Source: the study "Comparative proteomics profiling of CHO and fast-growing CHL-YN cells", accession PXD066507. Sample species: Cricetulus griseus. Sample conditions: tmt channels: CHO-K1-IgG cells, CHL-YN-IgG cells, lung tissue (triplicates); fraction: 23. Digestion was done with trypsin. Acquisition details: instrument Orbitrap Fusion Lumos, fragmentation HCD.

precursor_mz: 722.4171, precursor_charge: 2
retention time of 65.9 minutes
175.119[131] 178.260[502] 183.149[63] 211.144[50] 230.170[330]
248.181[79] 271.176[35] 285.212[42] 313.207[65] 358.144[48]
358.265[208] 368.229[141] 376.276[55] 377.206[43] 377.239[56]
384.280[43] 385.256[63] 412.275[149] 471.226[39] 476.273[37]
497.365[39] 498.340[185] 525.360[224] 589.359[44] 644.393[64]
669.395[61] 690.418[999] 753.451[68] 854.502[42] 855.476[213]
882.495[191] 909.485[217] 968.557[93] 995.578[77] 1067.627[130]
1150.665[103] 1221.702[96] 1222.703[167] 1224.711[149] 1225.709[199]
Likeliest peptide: [TMT6plex]-M[Oxidation]VLPMELPIR (firm)
Chemical formula: C62[13C]4H115N14[15N]O16S2; Calculated mass: 1442.8192 Da; Precursor mass error: +0.3 ppm; Intensity explained: 58%; Backbone bonds with an ion: 6 of 9; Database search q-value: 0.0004; From protein: Cytochrome c oxidase subunit 2 (COX2, Q8WBA9); Location: 142-151; Observed mass: 1442.820 Da
Annotation:
y1	175.119
whole tag	230.170
y2-NH3	271.176
int PME	358.144
y3-NH3	368.229
b1	377.206
y3	385.256
b2-CH4SO	412.275
int LPME	471.226
b2	476.273
y4	498.340
b3-CH4SO	525.360
b3	589.359
p-CH4SO(2+)	690.418
b5-CH4SO	753.451
y7	855.476
b6-CH4SO	882.495
y8	968.557
b7-CH4SO	995.578
y9	1067.627